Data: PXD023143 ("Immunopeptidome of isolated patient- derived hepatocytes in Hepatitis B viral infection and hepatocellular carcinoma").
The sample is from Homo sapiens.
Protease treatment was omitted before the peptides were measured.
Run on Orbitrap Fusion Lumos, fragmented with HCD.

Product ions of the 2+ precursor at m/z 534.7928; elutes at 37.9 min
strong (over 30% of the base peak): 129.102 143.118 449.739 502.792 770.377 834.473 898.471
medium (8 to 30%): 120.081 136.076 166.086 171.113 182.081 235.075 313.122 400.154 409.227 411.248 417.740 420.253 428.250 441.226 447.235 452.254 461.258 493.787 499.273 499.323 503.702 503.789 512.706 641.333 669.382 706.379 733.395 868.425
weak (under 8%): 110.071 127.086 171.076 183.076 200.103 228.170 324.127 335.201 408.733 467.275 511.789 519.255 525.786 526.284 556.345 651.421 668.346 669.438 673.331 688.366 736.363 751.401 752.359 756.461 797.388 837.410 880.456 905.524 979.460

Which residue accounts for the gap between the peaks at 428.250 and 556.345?
The match is lysine (K): gap 128.095, residue mass 128.095.

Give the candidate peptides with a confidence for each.
1) AVKEKISM(ox)F, 0.99

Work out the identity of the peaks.
898.471 = y7; 143.118 = a2; 449.739 = y7++; 770.377 = y6; 502.792 = parent-CH4SO++; 834.473 = y7-CH4SO; 417.740 = y7-CH4SO++; 171.113 = b2; 499.273 = y8++; 441.226 = y7-NH3++; 120.081 = imm(F); 641.333 = y5; 706.379 = y6-CH4SO; 400.154 = y3; 166.086 = y1; 499.323 = KEKI internal; 452.254 = b8++; 313.122 = y2; 235.075 = SM(ox) internal; 428.250 = b4; 467.275 = y8-CH4SO++; 752.359 = y6-H2O; 526.284 = parent-NH3++; 525.786 = parent-H2O++; 556.345 = b5; 756.461 = b7; 228.170 = VK internal; 651.421 = b6-H2O; 880.456 = y7-H2O

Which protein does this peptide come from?
CTP synthase 2 (CTPS2, Q9NRF8), residues 225 to 233.

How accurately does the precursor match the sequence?
Theory gives m/z 534.7915; the error is then +2.4 ppm.